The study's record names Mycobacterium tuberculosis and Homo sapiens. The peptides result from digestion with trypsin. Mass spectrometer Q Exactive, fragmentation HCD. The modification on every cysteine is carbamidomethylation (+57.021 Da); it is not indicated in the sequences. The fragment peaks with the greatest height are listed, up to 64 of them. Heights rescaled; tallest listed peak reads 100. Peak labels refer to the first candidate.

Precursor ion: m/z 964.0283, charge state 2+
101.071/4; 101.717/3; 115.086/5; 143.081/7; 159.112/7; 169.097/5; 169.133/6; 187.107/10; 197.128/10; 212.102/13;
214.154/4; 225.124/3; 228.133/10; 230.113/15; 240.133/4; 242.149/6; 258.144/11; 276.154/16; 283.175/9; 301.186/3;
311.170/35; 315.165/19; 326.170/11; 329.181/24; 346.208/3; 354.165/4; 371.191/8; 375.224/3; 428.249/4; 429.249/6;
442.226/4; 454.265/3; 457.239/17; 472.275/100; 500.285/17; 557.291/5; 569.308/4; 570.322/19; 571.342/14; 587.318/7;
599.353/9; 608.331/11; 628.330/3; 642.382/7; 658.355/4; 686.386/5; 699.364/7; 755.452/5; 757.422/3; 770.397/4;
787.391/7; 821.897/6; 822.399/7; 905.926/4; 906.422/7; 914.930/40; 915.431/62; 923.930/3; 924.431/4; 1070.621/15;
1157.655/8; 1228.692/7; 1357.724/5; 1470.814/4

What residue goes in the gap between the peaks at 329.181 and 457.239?
The gap amounts to 128.058; the matching residue is glutamine (Q) at residue mass 128.059.

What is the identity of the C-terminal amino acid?
Lysine [K].

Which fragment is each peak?
- 276.154: y2
- 375.224: y3
- 472.275: y4
- 571.342: y5
- 642.382: y6
- 1070.621: y10
- 1157.655: y11
- 1228.692: y12
- 1357.724: y13
- 1470.814: y14
- 143.081: b1
- 230.113: b2
- 329.181: b3
- 457.239: b4
- 570.322: b5
- 699.364: b6
- 770.397: b7
- 258.144: y2-H2O
- 454.265: y4-H2O
- 212.102: b2-H2O
- 311.170: b3-H2O
- 115.086: a1
- 301.186: a3
- 159.112: internal SV-CO
- 169.097: internal PA
- 169.133: internal VP-CO
- 187.107: internal SV
- 197.128: internal VP
- 214.154: internal QL-CO
- 228.133: internal VQ
- 242.149: internal QL
- 315.165: internal SVQ
- 326.170: internal PVE
- 371.191: internal QLE
- 428.249: internal SVQL
- 429.249: internal PAFL
- 442.226: internal QLEA
- 500.285: internal PAFLA
- 599.353: internal PAFLAV
- 101.071: imm Q

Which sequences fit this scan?
(carb)-VSVQLEASPAFLAVPVEK (90%)

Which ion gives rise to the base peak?
Ion: y4. m/z: 472.275. Corresponds to the last 4 residues (PVEK), charge 1+.

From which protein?
Alpha-2-macroglobulin (A2M, P01023, Homo sapiens), residues 824 to 841.

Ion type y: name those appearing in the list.
y2, y3, y4, y5, y6, y10, y11, y12, y13 and y14.